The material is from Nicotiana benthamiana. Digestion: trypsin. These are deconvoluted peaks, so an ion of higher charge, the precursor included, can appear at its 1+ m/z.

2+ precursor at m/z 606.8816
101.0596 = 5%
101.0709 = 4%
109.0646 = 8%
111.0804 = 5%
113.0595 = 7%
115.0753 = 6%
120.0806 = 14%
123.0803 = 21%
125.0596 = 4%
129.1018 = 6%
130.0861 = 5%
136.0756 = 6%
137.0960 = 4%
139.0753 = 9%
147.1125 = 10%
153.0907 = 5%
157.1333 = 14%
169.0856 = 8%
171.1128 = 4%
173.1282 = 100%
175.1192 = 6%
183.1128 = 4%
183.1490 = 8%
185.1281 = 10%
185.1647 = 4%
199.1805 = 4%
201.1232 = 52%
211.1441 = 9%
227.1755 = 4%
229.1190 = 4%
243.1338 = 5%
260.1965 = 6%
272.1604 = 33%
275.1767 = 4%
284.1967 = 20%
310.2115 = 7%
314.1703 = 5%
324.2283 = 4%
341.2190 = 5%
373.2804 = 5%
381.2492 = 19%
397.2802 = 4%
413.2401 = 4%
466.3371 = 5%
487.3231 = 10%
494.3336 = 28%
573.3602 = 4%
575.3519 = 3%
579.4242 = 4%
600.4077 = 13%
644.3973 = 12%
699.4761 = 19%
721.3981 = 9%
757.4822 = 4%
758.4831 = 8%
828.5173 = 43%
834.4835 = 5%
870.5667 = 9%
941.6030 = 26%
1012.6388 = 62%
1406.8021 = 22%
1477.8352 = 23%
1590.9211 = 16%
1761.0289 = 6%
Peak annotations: 147.1125 is y1; 260.1965 is y2; 373.2804 is y3; 487.3231 is y4; 600.4077 is y5; 699.4761 is y6; 828.5173 is y7; 941.6030 is y8; 1012.6388 is y9; 201.1232 is b2; 272.1604 is b3; 129.1018 is y1-18; 130.0861 is y1-17; 183.1128 is b2-18; 173.1282 is a2; 157.1333 is IA-28 internal; 185.1281 is IA internal; 199.1805 is LL-28 internal; 227.1755 is LL internal; 229.1190 is EV internal; 243.1338 is LE internal; 314.1703 is ALE internal; 341.2190 is LNL internal; 413.2401 is ALEV internal
Top candidate: SIALEVLNLLK
Confidence: confident, 99%
Calculated mass: 1211.7489 Da; Matched intensity: 56%; Observed mass: 1211.749 Da; Residues the ladder does not order: S1-I2